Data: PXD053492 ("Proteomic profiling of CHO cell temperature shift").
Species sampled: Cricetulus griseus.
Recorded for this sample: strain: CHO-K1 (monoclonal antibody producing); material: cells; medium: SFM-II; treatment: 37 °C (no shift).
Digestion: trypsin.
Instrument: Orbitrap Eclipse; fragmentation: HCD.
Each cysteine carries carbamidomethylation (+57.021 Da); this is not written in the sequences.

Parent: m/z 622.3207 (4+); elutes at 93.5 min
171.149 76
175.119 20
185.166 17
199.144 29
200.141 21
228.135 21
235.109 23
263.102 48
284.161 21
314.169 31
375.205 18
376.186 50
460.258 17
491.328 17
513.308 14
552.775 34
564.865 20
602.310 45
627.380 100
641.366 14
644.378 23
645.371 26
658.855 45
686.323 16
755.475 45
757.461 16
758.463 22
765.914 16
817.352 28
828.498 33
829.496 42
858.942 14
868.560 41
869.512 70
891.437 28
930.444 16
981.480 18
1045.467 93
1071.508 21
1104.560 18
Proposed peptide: DKGVLQEGEDVLVNVNMVDKER
Match confidence: probable, 90%
Also possible: none
PTMs: none
Molecular formula: C104H176N30O38S
Share of listed intensity explained: 21%
Cleavages seen: 10 of 21
Neutral mass: 2485.254 Da
Fragment annotation: {"175.119": "y1 +R", "891.437": "y7", "1104.560": "y9 +NV", "552.775": "y9++", "602.310": "y10++ +V", "658.855": "y11++ +L", "765.914": "y13++ +DV", "858.942": "y15++ +GE", "513.308": "b5", "641.366": "b6 +Q", "1071.508": "b10"}
Likely also present: LSTIALALGVER, 2+, precursor 621.87. Ions: y4 460.258, y6 644.378, y7 757.461, y8 828.498